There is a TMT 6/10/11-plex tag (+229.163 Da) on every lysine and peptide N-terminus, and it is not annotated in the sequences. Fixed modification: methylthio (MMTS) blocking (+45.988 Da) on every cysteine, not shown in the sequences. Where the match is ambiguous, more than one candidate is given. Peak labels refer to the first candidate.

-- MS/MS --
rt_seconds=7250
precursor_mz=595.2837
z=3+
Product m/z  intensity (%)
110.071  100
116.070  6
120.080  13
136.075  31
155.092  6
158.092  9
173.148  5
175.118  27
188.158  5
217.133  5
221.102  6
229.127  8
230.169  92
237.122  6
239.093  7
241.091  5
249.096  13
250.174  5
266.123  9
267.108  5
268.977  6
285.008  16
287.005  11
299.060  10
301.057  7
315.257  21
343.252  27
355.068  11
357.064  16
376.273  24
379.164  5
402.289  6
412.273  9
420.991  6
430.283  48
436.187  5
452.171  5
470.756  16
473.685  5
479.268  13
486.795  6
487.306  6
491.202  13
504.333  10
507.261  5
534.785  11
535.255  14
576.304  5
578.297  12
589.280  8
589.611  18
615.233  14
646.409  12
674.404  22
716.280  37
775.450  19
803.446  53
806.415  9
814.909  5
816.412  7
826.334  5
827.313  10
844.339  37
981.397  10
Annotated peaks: H immonium 110.071 | F immonium 120.080 | Y immonium 136.075 | y1-NH3 158.092 | y1 175.118 | whole tag 230.169 | int(EH-H2O) 249.096 | int(HQ) 266.123 | int(EH) 267.108 | a1 315.257 | b1 343.252 | a2 402.289 | b2-H2O 412.273 | b2 430.283 | y3 452.171 | b6++ 470.756 | y7++ 491.202 | b7++ 534.785 | b8-H2O++ 576.304 | precursor-H2O+++ 589.280 | precursor-NH3+++ 589.611 | y4 615.233 | a4 646.409 | b4 674.404 | y5 716.280 | a5 775.450 | b5 803.446 | y6-H2O 826.334 | y6-NH3 827.313 | y6 844.339 | y7 981.397
Best match: ISPFEHQTYCQR (99%)
Mods: only the fixed ones
Matched intensity: 72%
Backbone bonds with an ion: 9 of 11
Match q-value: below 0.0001
Measured neutral mass: 1782.829 Da

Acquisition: Species listed for the study: Mus musculus and Rattus norvegicus. Digestion protease: trypsin. Spectrometer: Q Exactive HF.